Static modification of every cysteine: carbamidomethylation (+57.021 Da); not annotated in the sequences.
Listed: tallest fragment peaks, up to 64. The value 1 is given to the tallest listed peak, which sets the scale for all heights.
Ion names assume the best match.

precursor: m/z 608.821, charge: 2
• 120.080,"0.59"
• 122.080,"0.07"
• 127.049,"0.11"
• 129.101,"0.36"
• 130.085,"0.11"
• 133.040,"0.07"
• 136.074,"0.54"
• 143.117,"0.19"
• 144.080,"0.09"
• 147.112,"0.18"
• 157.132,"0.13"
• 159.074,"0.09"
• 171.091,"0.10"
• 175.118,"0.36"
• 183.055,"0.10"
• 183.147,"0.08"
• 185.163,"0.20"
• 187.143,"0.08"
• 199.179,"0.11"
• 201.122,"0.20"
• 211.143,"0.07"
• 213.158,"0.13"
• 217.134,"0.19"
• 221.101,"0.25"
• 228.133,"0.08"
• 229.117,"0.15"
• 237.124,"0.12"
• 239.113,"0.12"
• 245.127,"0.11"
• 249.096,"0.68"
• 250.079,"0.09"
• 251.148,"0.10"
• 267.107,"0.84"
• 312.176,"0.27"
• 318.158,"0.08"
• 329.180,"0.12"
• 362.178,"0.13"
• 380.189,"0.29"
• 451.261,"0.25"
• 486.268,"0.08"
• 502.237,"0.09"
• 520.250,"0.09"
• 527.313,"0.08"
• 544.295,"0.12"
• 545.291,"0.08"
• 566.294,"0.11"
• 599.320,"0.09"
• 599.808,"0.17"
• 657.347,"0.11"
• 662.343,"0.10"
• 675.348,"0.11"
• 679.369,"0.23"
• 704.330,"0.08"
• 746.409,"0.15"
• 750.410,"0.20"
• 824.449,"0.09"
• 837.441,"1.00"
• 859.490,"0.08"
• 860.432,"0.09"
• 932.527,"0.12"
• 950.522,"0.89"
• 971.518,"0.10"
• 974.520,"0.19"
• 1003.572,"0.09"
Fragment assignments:
mz,ion
175.118,y1 +R
451.261,y3 +YL
566.294,y4 +D
679.369,y5 +L
750.410,y6 +A
837.441,y7 +S
950.522,y8 +L
544.295,y9++ +H
267.107,b2 +EH
380.189,b3 +L
662.343,y5-NH3
249.096,b2-H2O
362.178,b3-H2O
520.250,b5-H2O
239.113,a2
599.808,precursor-H2O++
159.074,int(SA)
201.122,int(LS)
229.117,int(LD)
251.148,int(HL)
136.074,Imm-Y
Putative IDs:
* EHLSALDYLR: secure
Modified residues: none; Chemical formula: C54H85N15O17; Explained intensity: 54%; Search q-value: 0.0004; Neutral mass: 1215.627 Da; Residues whose order the peaks leave open: Y8-L9

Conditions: For digestion, trypsin was used. MS instrument: Orbitrap Exploris 480 | fragmentation: HCD.